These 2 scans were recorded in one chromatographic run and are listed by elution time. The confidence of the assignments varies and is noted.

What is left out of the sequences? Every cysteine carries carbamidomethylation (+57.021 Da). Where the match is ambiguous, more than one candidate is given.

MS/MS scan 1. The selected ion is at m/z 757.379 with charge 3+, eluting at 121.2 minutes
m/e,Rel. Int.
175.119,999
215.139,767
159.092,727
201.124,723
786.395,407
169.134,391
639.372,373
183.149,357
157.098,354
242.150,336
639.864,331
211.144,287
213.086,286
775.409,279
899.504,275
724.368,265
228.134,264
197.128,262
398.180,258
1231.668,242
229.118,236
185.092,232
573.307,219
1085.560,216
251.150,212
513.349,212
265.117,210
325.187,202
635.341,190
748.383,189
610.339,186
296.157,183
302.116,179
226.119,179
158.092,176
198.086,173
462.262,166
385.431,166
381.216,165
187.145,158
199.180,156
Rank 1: not identified

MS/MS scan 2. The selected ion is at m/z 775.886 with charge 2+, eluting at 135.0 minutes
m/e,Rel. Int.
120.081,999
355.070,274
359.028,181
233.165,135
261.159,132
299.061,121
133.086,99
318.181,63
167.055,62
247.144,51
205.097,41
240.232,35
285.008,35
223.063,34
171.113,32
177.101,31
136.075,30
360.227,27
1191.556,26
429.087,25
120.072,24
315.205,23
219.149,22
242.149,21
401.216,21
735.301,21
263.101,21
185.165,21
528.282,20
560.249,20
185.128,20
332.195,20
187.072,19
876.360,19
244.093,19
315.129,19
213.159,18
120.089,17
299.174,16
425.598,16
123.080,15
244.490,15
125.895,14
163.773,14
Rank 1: no reliable match

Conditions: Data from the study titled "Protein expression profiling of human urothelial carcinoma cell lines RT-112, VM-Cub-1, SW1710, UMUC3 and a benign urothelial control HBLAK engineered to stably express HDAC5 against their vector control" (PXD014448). Species sampled: Homo sapiens. Sample conditions: strain: VM-CUB-1; material: cultured cells; genotype: HDAC5 overexpression (lentiviral); health: urothelial carcinoma; medium: DMEM GlutaMAX with 10% fetal calf serum. Enzyme used for proteolysis: trypsin. Which instrument and fragmentation? Q Exactive and HCD.